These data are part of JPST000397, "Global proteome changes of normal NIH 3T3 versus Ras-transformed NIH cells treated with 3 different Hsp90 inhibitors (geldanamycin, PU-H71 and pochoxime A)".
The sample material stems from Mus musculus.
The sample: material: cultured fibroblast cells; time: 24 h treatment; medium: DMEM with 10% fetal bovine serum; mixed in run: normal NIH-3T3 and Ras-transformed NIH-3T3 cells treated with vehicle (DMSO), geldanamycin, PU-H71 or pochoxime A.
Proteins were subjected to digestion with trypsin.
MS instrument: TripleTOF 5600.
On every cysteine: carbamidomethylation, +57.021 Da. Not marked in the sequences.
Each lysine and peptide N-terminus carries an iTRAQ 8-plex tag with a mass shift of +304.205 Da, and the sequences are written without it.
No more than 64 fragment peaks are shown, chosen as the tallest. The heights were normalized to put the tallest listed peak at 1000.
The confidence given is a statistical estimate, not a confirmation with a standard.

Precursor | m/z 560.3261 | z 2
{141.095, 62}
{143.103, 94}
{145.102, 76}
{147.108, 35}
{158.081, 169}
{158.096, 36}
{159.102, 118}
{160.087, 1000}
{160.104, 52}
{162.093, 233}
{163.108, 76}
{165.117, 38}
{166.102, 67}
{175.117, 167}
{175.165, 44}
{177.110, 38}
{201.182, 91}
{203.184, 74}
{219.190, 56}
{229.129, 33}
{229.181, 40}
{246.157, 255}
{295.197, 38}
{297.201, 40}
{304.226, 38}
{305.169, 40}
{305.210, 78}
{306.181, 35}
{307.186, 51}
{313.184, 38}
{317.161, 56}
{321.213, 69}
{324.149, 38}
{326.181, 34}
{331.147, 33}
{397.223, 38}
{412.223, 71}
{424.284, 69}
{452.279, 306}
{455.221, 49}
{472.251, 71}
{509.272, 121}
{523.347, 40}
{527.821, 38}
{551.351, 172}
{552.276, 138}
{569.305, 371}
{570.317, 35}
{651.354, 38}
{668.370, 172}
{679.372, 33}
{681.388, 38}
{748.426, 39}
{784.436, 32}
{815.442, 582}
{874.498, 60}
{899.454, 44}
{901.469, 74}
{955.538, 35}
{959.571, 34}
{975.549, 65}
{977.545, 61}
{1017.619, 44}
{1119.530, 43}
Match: FVPPEAR (95%)
Share of listed intensity explained: 32%
Bond coverage: 5 of 6
Source protein: Large subunit GTPase 1 homolog (Lsg1, Q3UM18)
Protein's organism: Mus musculus
Measured neutral mass: 1118.638 Da
Order not shown by the fragments: P4-E5
Peak identities:
{141.095, 62} <none>
{143.103, 94} <none>
{145.102, 76} <none>
{147.108, 35} <none>
{158.081, 169} <none>
{158.096, 36} <none>
{159.102, 118} <none>
{160.087, 1000} <none>
{160.104, 52} <none>
{162.093, 233} <none>
{163.108, 76} <none>
{165.117, 38} <none>
{166.102, 67} <none>
{175.117, 167} <y1>
{175.165, 44} <none>
{177.110, 38} <none>
{201.182, 91} <none>
{203.184, 74} <none>
{219.190, 56} <none>
{229.129, 33} <y2-NH3>
{229.181, 40} <none>
{246.157, 255} <y2>
{295.197, 38} <none>
{297.201, 40} <none>
{304.226, 38} <none>
{305.169, 40} <none>
{305.210, 78} <cleaved tag>
{306.181, 35} <none>
{307.186, 51} <none>
{313.184, 38} <none>
{317.161, 56} <none>
{321.213, 69} <none>
{324.149, 38} <none>
{326.181, 34} <y6-NH3++>
{331.147, 33} <none>
{397.223, 38} <none>
{412.223, 71} <none>
{424.284, 69} <a1>
{452.279, 306} <b1>
{455.221, 49} <y4-NH3>
{472.251, 71} <y4>
{509.272, 121} <none>
{523.347, 40} <a2>
{527.821, 38} <none>
{551.351, 172} <b2>
{552.276, 138} <y5-NH3>
{569.305, 371} <y5>
{570.317, 35} <none>
{651.354, 38} <y6-NH3>
{668.370, 172} <y6>
{679.372, 33} <none>
{681.388, 38} <none>
{748.426, 39} <none>
{784.436, 32} <none>
{815.442, 582} <none>
{874.498, 60} <b5>
{899.454, 44} <none>
{901.469, 74} <none>
{955.538, 35} <none>
{959.571, 34} <none>
{975.549, 65} <none>
{977.545, 61} <none>
{1017.619, 44} <none>
{1119.530, 43} <none>